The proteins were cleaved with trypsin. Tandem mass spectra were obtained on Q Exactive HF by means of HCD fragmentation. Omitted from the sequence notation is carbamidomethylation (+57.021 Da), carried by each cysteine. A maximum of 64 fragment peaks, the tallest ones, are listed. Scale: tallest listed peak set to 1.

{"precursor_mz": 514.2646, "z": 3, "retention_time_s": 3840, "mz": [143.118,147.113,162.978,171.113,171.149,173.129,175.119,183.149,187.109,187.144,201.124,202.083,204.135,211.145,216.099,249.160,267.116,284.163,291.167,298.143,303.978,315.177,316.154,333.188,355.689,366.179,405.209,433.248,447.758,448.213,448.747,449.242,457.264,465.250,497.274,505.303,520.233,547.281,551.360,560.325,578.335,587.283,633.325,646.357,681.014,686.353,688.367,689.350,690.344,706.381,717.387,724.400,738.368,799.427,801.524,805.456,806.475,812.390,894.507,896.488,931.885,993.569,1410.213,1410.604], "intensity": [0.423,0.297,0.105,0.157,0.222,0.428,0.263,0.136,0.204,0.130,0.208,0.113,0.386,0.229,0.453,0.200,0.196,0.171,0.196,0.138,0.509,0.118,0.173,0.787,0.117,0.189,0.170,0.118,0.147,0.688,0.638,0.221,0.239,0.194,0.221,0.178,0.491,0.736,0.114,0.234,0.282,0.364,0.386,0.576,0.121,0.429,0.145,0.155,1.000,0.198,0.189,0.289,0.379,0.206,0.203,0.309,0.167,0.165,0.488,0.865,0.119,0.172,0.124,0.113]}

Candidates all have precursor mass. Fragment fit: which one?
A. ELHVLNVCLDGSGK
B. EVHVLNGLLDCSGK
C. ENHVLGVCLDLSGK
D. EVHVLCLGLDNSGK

Answer: D, EVHVLCLGLDNSGK. The b and y ions that match come to 5 for A, 7 for B, 4 for C and 12 for D.

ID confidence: secure, 99%
Annotation:
- 147.113: y1
- 187.109: y2-NH3
- 201.124: a2
- 204.135: y2
- 291.167: y3
- 366.179: b3
- 405.209: y4
- 465.250: b4
- 520.233: y5
- 560.325: b5-H2O
- 578.335: b5
- 633.325: y6
- 690.344: y7
- 706.381: y13^2
- 738.368: b6
Likely also present: SLVHTVSVAVVDGTR, charge 3, m/z 513.95; its peaks: y1 175.119, y3 333.188, y6 646.357, b7 724.400, b9 894.507